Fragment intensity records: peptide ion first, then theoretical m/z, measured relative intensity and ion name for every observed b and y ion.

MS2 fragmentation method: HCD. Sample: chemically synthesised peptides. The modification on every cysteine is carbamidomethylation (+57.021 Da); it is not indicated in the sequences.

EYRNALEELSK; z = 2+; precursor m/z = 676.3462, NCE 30
147.1128 300 y1
234.1448 699 y2
347.2289 200 y3
476.2715 100 y4
503.2354 200 b8^2
611.8250 699 y10^2
747.3784 200 b6
876.4210 400 b7
1005.4636 999 b8
1118.5476 599 b9
1205.5797 300 b10

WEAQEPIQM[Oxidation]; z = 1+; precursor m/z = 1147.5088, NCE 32
166.0532 40 y1
294.1118 470 y2
316.1292 210 b2
387.1663 120 b3
407.1959 80 y3
504.2487 999 y4
515.2249 70 b4
633.2913 40 y5
644.2675 100 b5
741.3203 20 b6
854.4043 30 b7

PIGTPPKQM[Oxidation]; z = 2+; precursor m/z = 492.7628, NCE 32
166.0532 140 y1
211.1441 190 b2
268.1656 110 b3
294.1118 30 y2
308.6598 30 y5^2
369.2133 90 b4
422.2068 20 y3
519.2595 130 y4
616.3123 999 y5
691.4138 20 b7
717.3600 40 y6
774.3815 200 y7
887.4655 60 y8

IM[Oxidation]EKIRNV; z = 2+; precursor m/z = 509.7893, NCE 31
118.0863 30 y1
232.1292 30 y2
261.1267 160 b2
315.2083 30 y5^2
379.7296 50 y6^2
388.2303 200 y3
390.1693 50 b3
451.2498 60 b7^2
453.2473 809 y7^2
501.3144 370 y4
629.4093 360 y5
758.4519 999 y6
905.4873 150 y7

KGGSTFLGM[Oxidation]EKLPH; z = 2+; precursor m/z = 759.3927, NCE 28
156.0768 200 y1
253.1295 999 y2
366.2136 86 y3
578.2933 29 b6
633.3315 86 b12^2
681.8579 114 b13^2
691.3774 86 b7
695.3452 86 y13^2
827.4080 57 y7
940.4921 29 y8
1024.4768 29 b10
1152.5718 86 b11
1265.6559 314 b12

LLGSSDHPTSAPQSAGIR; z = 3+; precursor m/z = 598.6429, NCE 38
175.1190 90 y1
227.1754 100 b2
345.2245 40 y3
364.7061 50 y7^2
416.2616 40 y4
503.2936 130 y5
542.7909 40 y11^2
611.3204 30 y12^2
631.3522 70 y6
712.3499 20 y14^2
728.4050 360 y7
784.3766 160 y16^2
799.4421 90 y8
840.9186 60 y17^2
886.4741 160 y9
987.5218 150 y10
1084.5746 999 y11
1221.6334 20 y12

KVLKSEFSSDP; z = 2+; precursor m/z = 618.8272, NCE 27
116.0706 470 y1
228.1707 30 b2
231.0975 180 y2
318.1296 10 y3
341.2547 40 b3
405.1616 20 y4
460.2660 10 b8^2
469.3497 50 b4
503.7820 10 b9^2
561.2955 999 b10^2
685.4243 30 b6
832.4927 50 b7
896.3996 20 y8
919.5247 60 b8
1006.5568 90 b9
1009.4836 80 y9
1108.5521 40 y10
1121.5837 390 b10

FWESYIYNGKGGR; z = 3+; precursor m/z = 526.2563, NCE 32
175.1190 160 y1
289.1619 150 y3
294.6642 40 y6^2
334.1550 310 b2
376.1959 200 y7^2
417.2568 40 y4
432.7379 210 y8^2
463.1976 30 b3
474.2783 250 y5
514.2696 220 y9^2
557.7856 400 y10^2
588.3212 490 y6
622.3069 480 y11^2
715.3466 60 y12^2
751.3846 999 y7
864.4686 370 y8
1027.5320 100 y9
1114.5640 130 y10

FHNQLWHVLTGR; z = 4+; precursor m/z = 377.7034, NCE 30
167.0977 20 y3^2
175.1190 130 y1
232.1404 250 y2
264.1217 30 b4^2
285.1346 789 b2
333.1881 539 y3
341.7034 619 y6^2
399.1775 290 b3
426.2244 579 b10^3
434.7430 300 y7^2
446.2722 699 y4
482.2328 80 b7^2
527.2361 230 b4
545.3406 999 y5
682.3995 210 y6
826.3995 20 b6

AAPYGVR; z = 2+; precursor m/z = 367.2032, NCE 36
143.0815 100 b2
175.1190 320 y1
274.1874 20 y2
296.1661 120 y5^2
331.2088 480 y3
460.2191 20 b5
494.2722 999 y4
591.3250 240 y5